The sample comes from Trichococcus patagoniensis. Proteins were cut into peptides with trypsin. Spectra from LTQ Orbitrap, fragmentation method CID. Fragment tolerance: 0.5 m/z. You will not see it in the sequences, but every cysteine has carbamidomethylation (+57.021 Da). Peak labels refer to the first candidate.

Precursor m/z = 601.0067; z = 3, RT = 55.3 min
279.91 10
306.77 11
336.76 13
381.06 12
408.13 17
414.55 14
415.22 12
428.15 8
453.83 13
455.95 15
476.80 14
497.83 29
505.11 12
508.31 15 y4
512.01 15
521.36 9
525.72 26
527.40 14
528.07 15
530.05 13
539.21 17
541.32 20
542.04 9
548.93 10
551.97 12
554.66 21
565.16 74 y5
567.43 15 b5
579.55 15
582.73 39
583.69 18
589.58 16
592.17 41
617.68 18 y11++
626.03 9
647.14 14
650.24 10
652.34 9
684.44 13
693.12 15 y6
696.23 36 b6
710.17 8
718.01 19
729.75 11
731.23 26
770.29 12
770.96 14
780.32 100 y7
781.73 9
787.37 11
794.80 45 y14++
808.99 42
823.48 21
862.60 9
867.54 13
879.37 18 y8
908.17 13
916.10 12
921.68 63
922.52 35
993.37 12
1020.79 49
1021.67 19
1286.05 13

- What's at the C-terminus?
  Arginine (R)

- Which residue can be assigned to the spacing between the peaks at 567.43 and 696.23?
  A difference of 128.80 is observed; it matches glutamate (E), residue mass 129.04.

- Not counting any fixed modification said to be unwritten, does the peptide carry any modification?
  Yes (oxidation on M15).

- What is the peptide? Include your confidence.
  VLQIIELLVSQGGEM[+15.9949]R
P(correct): 99%

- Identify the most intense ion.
  You are looking at y7 at m/z 780.32, which corresponds to the last 7 residues (SQGGEMR), charge 1+.

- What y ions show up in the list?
  y4, y5, y6, y7, y8, y11 and y14.

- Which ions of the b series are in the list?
  b5 and b6.

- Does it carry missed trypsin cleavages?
  The peptide contains none.